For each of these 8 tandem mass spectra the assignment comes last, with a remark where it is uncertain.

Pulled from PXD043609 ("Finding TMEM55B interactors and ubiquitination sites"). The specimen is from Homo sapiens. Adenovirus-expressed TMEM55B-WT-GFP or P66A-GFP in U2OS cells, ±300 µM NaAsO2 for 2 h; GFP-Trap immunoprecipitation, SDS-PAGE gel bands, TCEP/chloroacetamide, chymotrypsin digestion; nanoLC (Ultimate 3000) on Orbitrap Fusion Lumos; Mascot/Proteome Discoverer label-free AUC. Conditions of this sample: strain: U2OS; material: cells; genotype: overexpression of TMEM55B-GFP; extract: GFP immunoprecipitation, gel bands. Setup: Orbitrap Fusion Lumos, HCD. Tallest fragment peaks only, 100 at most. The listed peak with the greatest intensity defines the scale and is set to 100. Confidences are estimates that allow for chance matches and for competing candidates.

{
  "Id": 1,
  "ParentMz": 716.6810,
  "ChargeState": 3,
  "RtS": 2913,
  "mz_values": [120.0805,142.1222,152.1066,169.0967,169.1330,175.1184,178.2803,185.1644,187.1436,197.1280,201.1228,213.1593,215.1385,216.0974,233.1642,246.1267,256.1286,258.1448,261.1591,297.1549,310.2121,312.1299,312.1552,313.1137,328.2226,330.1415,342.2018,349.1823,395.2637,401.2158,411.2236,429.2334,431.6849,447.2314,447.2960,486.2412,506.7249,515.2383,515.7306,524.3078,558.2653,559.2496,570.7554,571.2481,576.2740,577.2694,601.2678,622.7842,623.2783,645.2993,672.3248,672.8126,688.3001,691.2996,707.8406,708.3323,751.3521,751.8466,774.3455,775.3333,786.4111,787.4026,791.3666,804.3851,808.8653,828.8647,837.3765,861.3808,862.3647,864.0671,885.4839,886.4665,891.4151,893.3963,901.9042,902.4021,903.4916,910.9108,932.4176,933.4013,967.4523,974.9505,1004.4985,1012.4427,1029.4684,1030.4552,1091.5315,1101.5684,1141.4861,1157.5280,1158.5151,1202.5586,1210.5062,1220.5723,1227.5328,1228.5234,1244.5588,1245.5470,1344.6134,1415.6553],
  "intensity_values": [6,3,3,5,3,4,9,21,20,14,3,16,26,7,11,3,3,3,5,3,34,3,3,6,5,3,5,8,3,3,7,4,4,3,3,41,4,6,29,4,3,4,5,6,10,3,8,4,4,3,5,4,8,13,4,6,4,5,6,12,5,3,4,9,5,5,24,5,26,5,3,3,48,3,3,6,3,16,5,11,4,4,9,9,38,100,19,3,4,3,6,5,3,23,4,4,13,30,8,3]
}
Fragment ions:
mz,ion
175.12,y1 +R
349.18,y3 +SS
486.24,y4 +H
601.27,y5 +N(+0.98)
688.30,y6 +S
775.33,y7 +S
862.36,y8 +S
431.68,y8++
933.40,y9 +A
1030.46,y10 +P
515.73,y10++
1158.52,y11 +Q
1245.55,y12 +S
623.28,y12++
1344.61,y13 +V
672.81,y13++
1415.66,y14 +A
708.33,y14++
751.85,y15++ +S
808.87,y16++ +N
837.38,y17++ +G
910.91,y18++ +F
967.45,y19++ +I
215.14,b2 +LT
328.22,b3 +I
903.49,b9
1012.44,y10-H2O
506.72,y10-H2O++
1141.49,y11-NH3
570.76,y11-H2O++
571.25,y11-NH3++
1227.53,y12-H2O
1228.52,y12-NH3
828.86,y17-NH3++
901.90,y18-H2O++
902.40,y18-NH3++
197.13,b2-H2O
310.21,b3-H2O
786.41,b8-H2O
787.40,b8-NH3
885.48,b9-H2O
886.47,b9-NH3
187.14,a2
169.10,int(PA)
216.10,int(SQ)
233.16,int(IF-CO)
256.13,int(PAS)
258.14,int(SAV)
261.16,int(IF)
297.15,int(QPA)
312.13,int(HSS)
330.14,int(GNSA)
120.08,imm. F
Ranked matches:
1. LTIFGNSAVSQPASSSN(+0.98)HSSR (prob. 99%)

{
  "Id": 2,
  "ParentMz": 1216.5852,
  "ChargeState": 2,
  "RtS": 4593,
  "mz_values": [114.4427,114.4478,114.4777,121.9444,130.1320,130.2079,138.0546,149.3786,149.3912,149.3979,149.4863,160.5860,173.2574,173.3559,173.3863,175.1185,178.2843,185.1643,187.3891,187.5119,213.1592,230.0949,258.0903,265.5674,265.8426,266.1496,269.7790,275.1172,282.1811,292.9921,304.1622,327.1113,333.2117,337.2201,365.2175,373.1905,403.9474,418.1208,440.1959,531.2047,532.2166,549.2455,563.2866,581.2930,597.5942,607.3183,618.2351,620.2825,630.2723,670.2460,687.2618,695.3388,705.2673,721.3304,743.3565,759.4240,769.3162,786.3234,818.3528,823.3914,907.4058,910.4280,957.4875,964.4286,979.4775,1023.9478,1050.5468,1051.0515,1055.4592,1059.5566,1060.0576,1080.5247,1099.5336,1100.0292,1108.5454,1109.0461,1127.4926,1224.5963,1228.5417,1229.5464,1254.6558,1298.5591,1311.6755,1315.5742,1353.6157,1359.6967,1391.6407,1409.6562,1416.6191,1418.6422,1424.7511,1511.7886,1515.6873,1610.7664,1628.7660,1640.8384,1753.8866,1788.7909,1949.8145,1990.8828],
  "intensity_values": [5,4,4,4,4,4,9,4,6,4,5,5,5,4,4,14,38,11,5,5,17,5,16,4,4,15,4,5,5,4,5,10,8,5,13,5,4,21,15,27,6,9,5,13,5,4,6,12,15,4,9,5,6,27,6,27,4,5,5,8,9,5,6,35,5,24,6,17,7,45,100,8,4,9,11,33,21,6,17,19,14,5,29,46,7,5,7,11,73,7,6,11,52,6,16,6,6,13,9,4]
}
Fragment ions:
mz,ion
333.21,y3 +SVK
759.42,y7
1055.46,y9 +S(+79.97)E
1409.66,y13
1108.55,y22++
581.29,b6
695.34,b7 +N
823.39,b9 +GA
910.43,b10 +S
1080.52,b12 +LG
957.49,y9-H3PO4
1254.66,y12-H3PO4
1311.68,y13-H3PO4
1391.64,y13-H2O
1424.75,y14-H3PO4
1511.79,y15-H3PO4
1753.89,y18-H3PO4
1059.56,y22-H3PO4++
1099.53,y22-H2O++
1100.03,y22-NH3++
563.29,b6-H2O
1359.70,b15-H2O
266.15,int(PPA)
365.22,int(PPAV)
1060.06,y22-H3PO4++ isotope
Ranked matches:
1. TDPPAVNGASLGPSIS(+79.97)EPDLTSVK (prob. 85%)
2. another sequence or form (prob. 15%)

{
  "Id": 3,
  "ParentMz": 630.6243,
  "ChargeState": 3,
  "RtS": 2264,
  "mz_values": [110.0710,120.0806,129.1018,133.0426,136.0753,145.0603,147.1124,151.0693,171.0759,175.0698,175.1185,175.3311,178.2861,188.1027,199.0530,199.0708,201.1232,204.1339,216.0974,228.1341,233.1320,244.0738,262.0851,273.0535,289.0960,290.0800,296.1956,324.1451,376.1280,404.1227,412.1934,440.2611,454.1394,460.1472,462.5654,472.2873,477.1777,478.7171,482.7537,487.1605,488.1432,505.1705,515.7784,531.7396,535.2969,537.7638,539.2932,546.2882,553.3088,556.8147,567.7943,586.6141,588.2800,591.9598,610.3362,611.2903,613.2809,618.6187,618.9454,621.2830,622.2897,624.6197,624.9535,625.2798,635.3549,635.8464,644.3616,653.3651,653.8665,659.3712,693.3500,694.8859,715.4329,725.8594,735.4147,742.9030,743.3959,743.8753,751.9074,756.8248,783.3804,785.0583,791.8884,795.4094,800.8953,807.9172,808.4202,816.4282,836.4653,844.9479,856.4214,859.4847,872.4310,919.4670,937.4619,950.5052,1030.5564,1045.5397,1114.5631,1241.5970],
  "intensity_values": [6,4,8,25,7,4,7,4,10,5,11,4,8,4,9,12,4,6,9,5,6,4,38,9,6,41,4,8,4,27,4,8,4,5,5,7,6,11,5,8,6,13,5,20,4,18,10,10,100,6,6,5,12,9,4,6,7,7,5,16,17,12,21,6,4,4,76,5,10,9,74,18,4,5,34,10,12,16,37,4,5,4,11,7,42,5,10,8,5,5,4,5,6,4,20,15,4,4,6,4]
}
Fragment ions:
mz,ion
175.12,y1 +R
553.31,y5
531.74,y9++
588.28,y10++ +I
693.35,y12++ +PL
743.88,y13++ +T
800.90,y14++ +N
290.08,b2 +C(+57.02)E
404.12,b3 +N
505.17,b4 +T
535.30,y5-H2O
482.75,y9-H3PO4++
539.29,y10-H3PO4++
644.36,y12-H3PO4++
694.89,y13-H3PO4++
751.91,y14-H3PO4++
791.89,y14-H2O++
816.43,y15-H3PO4++
487.16,b4-H2O
488.14,b4-NH3
133.04,a1
262.09,a2
376.13,a3
477.18,a4
624.62,parent-H2O+++
624.95,parent-NH3+++
188.10,int(NT-CO)
216.10,int(NT)
Ranked matches:
1. C(+57.02)ENTPLIGRES(+79.97)PPPSR (prob. 98%)

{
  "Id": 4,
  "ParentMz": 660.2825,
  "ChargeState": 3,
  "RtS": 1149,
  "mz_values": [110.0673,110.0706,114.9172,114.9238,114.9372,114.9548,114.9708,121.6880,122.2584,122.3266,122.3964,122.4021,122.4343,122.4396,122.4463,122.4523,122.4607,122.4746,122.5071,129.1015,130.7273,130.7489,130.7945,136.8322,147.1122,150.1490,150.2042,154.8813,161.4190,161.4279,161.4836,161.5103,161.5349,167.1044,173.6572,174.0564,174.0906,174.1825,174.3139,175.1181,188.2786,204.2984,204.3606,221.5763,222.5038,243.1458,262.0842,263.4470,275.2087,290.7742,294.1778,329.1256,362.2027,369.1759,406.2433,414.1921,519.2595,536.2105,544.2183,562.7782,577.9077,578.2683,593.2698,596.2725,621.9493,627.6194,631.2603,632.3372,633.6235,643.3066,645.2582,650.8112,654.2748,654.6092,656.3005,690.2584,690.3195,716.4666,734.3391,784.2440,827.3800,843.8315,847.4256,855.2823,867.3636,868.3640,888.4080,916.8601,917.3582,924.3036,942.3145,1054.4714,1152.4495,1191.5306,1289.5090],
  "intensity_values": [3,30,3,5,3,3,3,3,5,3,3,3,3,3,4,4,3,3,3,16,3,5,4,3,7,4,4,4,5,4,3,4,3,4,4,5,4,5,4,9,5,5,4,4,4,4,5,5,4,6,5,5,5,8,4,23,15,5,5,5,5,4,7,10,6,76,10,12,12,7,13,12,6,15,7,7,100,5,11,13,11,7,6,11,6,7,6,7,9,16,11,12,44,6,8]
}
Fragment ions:
mz,ion
147.11,y1 +K
362.20,y3 +SQ
593.27,y5 +AC(+57.02)
690.32,y6 +P
827.38,y7 +H
414.19,y7++
519.26,y9++ +PL
562.78,y10++ +S
784.24,b6
855.28,b7 +A
942.31,b8 +S
1152.45,b10 +PL
1289.51,b11 +H
645.26,b11++
916.86,b16++
129.10,y1-H2O
924.30,b8-H2O
1054.47,b10-H3PO4
1191.53,b11-H3PO4
596.27,b11-H3PO4++
843.83,b15-H2O++
627.62,parent-H3PO4+++
654.27,parent-H2O+++
654.61,parent-NH3+++
329.13,int(PAC(+57.02))
544.22,int(PAC(+57.02)SQ)
110.07,imm. H
917.36,b16++ isotope
Ranked matches:
1. S(+79.97)RSDEEASPLHPAC(+57.02)SQK (prob. 80%)
2. SRS(+79.97)DEEASPLHPAC(+57.02)SQK (prob. 15%)
Positional isomers that this scan does not fully resolve.

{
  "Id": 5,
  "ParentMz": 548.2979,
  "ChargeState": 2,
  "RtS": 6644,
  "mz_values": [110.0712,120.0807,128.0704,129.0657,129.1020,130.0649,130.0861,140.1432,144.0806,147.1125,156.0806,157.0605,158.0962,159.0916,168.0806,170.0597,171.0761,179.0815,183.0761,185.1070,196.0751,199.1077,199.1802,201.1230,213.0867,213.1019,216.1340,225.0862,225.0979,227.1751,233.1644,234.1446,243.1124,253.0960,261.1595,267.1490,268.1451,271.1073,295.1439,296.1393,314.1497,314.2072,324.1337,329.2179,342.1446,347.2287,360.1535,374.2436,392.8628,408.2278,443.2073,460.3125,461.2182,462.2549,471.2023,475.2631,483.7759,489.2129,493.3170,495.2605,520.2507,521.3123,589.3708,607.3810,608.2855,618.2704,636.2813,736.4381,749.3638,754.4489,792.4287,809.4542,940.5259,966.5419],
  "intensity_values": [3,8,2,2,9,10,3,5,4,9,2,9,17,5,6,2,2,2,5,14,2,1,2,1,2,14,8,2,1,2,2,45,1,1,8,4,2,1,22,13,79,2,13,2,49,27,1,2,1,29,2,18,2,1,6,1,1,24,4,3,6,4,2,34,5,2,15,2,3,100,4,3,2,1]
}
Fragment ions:
mz,ion
147.11,y1 +K
234.14,y2 +S
347.23,y3 +I
460.31,y4 +L
607.38,y5 +F
754.45,y6 +F
940.53,y7 +W
342.14,b2 +(+26.02)-EW
489.21,b3 +F
636.28,b4 +F
749.36,b5 +L
129.10,y1-H2O
130.09,y1-NH3
216.13,y2-H2O
329.22,y3-H2O
589.37,y5-H2O
736.44,y6-H2O
462.25,y7-NH3++
324.13,b2-H2O
471.20,b3-H2O
618.27,b4-H2O
128.07,a1
314.15,a2
461.22,a3
608.29,a4
199.18,int(LI-CO)
201.12,int(IS)
227.18,int(LI)
233.16,int(FL-CO)
261.16,int(FL)
267.15,int(FF-CO)
295.14,int(FF)
314.21,int(LIS)
374.24,int(FLI)
408.23,int(FFL)
521.31,int(FFLI)
120.08,imm. F
159.09,imm. W
Ranked matches:
1. (+26.02)-EWFFLISK (prob. 45%)
2. (+26.02)-EWFFLLSK (prob. 45%)
3. another sequence or form (prob. 10%)
The I/L forms fit the peaks equally well.

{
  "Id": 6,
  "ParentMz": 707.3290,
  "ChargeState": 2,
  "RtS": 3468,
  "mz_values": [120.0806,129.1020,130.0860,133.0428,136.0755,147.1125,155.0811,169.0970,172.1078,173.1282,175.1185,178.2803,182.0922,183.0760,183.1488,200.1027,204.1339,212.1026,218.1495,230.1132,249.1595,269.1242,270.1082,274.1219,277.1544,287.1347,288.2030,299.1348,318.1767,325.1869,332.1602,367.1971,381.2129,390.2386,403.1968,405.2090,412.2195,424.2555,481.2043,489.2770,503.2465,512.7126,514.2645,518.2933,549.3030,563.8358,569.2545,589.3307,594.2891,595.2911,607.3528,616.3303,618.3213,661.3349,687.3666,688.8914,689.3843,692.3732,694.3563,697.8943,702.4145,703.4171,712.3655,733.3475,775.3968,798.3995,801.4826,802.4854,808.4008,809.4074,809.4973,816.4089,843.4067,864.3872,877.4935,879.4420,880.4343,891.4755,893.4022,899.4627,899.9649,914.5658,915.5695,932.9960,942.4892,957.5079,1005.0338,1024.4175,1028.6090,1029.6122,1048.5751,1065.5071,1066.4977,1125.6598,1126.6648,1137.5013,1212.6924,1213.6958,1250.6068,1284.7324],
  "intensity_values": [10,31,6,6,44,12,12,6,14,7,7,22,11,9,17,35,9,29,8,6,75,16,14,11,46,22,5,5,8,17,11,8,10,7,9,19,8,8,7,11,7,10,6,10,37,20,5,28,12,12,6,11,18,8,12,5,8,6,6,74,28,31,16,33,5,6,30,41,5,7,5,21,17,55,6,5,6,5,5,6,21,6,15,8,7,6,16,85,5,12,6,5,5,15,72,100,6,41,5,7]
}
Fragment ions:
mz,ion
175.12,y1 +R
288.20,y2 +L
489.28,y4 +SN
618.32,y5 +E
733.35,y6 +D
864.39,y7 +M
1024.42,y8 +C(+57.02)
512.71,y8++
1137.50,y9 +L
569.25,y9++
277.15,b2 +YI
390.24,b3 +L
249.16,a2
133.04,imm. C(cam)
136.08,imm. Y
Ranked matches:
1. YILC(+57.02)MDESNLR (prob. 99%)

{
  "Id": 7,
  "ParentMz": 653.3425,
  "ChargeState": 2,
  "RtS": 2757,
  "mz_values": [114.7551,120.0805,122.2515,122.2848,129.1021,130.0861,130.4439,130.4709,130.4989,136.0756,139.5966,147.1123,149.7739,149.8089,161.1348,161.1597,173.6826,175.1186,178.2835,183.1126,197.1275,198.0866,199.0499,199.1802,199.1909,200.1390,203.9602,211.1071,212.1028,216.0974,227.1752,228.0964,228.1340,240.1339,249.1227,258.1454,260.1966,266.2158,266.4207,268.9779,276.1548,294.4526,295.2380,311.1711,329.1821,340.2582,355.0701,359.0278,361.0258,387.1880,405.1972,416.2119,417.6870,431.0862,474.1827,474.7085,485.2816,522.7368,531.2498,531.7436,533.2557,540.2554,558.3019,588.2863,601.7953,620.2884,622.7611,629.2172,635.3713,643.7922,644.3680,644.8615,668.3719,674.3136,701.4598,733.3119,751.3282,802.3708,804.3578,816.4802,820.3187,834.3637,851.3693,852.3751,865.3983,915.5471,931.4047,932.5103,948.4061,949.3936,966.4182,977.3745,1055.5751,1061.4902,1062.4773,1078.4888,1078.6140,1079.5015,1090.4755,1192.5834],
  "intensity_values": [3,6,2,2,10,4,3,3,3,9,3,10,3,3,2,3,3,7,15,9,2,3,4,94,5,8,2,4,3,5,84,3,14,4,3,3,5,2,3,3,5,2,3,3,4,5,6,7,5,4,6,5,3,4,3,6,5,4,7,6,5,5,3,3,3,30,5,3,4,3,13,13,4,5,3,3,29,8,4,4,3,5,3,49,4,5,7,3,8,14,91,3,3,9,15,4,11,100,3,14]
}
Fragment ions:
mz,ion
147.11,y1 +K
276.15,y2 +E
405.20,y3 +E
533.26,y4 +Q
620.29,y5 +S
751.33,y6 +M
852.38,y7 +T
966.42,y8 +N
1079.50,y9 +L
540.26,y9++
1192.58,y10 +L
227.18,b2 +LL
340.26,b3 +L
129.10,y1-H2O
130.09,y1-NH3
258.15,y2-H2O
387.19,y3-H2O
733.31,y6-H2O
834.36,y7-H2O
417.69,y7-H2O++
948.41,y8-H2O
949.39,y8-NH3
474.71,y8-H2O++
1061.49,y9-H2O
1062.48,y9-NH3
531.25,y9-H2O++
531.74,y9-NH3++
588.29,y10-NH3++
668.37,b6-H2O
199.18,a2
198.09,int(NT-H2O)
200.14,int(LN-CO)
216.10,int(NT)
228.13,int(LN)
311.17,int(LNT-H2O)
329.18,int(LNT)
474.18,int(SQEE)
Ranked matches:
1. LLLNTMSQEEK (prob. 99%)

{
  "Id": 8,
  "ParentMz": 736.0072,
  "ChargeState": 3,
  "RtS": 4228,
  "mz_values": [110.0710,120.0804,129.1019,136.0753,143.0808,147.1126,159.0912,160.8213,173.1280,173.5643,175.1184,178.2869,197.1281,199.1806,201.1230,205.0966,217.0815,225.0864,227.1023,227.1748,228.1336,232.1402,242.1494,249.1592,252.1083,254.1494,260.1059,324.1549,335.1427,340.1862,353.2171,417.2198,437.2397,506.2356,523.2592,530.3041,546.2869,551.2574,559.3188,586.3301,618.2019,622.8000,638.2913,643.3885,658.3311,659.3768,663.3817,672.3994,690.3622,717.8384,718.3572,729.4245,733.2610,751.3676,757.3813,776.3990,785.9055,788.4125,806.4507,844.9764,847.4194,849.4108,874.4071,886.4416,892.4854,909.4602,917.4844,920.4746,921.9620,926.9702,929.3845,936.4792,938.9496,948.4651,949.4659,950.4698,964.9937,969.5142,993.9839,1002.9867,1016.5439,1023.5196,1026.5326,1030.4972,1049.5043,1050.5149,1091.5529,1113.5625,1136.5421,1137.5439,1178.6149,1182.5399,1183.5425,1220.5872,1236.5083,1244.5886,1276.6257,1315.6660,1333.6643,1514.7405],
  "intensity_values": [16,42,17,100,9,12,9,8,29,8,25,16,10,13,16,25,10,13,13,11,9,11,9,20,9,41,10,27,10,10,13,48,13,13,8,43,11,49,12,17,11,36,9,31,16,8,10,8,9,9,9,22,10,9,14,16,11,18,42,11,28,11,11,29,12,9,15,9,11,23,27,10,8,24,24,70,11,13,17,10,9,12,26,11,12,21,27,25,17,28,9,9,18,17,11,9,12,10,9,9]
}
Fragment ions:
mz,ion
175.12,y1 +R
232.14,y2 +G
417.22,y4 +GQ
530.30,y5 +L
643.39,y6 +L
806.45,y7 +Y
969.51,y8 +Y
1026.53,y9 +G
1113.56,y10 +S
1276.63,y11 +Y
260.11,b2 +MQ
733.26,b6
929.38,b8 +PV
1236.51,b11 +YSG
776.40,y14-H2O++
618.20,b5-H2O
136.08,imm. Y
Ranked matches:
1. MQC(+57.02)ESPPVYSGYYLLGQGR picked at isotope +1 (prob. 99%)